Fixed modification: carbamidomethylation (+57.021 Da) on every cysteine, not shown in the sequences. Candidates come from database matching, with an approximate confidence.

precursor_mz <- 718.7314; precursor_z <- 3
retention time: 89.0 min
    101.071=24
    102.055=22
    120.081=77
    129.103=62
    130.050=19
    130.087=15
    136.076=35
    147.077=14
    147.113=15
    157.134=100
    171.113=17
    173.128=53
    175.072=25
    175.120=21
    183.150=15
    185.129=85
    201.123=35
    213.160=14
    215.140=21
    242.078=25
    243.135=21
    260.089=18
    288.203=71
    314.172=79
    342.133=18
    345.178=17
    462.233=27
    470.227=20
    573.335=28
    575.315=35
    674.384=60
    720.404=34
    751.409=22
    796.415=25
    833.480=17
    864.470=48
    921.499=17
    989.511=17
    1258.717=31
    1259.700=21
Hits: {"AIELPEDKPTNLLFAVDIR": 0.99}
Modifications: none | Calculated monoisotopic mass: 2153.1732 Da | Mass error: -0.4 ppm | Explained intensity: 52% | Bonds covered: 9 of 18 | Measured neutral mass: 2153.172 Da | Residues the ladder does not order: A1-I2, P5-K8, P9-L12, A15-D17
Fragment annotation: y1+ at 175.12; y2+ at 288.20; y5+ at 573.34; y6+ at 720.40; y7+ at 833.48; y11+ at 1258.72; y15++ at 864.47; b2+ at 185.13; b3+ at 314.17; a2+ at 157.13; int(AV) at 171.11; int(IE-CO) at 215.14; int(IE) at 243.14; int(PEDK) at 470.23; imm. E at 102.06; imm. F at 120.08

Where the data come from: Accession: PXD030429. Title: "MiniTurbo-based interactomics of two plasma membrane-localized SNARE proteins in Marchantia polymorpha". Material from Marchantia polymorpha was analysed. Digestion of the proteins employed trypsin. Instrument: Q Exactive (fragmentation by HCD).